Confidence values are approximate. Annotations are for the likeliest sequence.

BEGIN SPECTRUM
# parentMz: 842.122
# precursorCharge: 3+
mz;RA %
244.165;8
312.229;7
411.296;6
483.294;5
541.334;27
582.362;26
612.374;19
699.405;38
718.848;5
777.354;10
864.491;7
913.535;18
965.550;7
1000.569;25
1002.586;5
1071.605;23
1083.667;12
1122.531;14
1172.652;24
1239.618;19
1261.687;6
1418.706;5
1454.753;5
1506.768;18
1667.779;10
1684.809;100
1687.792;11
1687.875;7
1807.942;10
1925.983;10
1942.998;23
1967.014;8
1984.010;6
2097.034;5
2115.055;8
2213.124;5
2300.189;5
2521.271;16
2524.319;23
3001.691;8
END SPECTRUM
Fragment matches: 244.165 [y2 +PK], 541.334 [y5 +PSI], 612.374 [y6 +A], 699.405 [y7 +S], 913.535 [y8 +K[hydroxyisobutyryl]], 1000.569 [y9 +S], 1071.605 [y10 +A], 1172.652 [y11 +T], 1942.998 [y18], 2213.124 [y21 +VGN], 312.229 [b3 +VIV], 411.296 [b4 +V], 582.362 [b6 +GN], 864.491 [b9 +PAN], 965.550 [b10 +T], 1239.618 [b12 +NC[Carbamidomethyl]], 1984.010 [b19], 2097.034 [y20-NH3], 1506.768 [b15-H2O], 1807.942 [b17-H2O]
Top candidate: VIVVGNPANTNC[Carbamidomethyl]LTASK[hydroxyisobutyryl]SAPSIPK [very likely]
Calculated monoisotopic mass: 2523.3367 Da
Matched intensity: 54%
Bond coverage: 14 of 23
Protein match: Malate dehydrogenase, cytoplasmic (Mdh1, P14152)
Location: 126-149
Protein's organism: Mus musculus
Neutral mass: 2523.344 Da
Residues whose order the peaks leave open: V1-V3, G5-N6, P7-N9, N11-C12, P20-I22, P23-K24

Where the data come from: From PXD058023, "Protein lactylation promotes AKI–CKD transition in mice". The analysed material came from Mus musculus. Digestion of the proteins employed trypsin. Mass spectrometer used: timsTOF Pro. Note that fragments of known charge are reported as if singly charged.